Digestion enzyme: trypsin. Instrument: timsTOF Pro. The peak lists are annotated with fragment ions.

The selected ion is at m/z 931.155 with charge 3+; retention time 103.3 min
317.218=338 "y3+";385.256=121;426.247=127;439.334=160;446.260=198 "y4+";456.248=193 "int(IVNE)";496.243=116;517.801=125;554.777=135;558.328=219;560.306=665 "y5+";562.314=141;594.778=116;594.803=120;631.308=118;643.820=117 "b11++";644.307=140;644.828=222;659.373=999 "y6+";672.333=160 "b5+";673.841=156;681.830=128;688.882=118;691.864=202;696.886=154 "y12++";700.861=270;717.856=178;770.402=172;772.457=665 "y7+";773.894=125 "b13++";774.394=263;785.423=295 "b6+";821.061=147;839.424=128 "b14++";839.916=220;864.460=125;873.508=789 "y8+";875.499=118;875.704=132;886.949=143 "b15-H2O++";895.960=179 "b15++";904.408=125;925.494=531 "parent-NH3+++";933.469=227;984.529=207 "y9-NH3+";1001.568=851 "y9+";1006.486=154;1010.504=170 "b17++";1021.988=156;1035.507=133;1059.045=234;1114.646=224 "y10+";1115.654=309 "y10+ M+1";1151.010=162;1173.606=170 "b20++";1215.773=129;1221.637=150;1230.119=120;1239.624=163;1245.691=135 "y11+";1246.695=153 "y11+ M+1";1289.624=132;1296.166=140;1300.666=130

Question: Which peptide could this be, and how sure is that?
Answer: LWKEDLSVDEALFMLQTIVNELGK
Confidence: secure, 99%

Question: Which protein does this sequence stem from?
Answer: Proteasome subunit beta (IZO911_LOCUS38453, A0A815P9J9, Adineta steineri), residues 152 to 175; number of other genes with the same peptide: 1.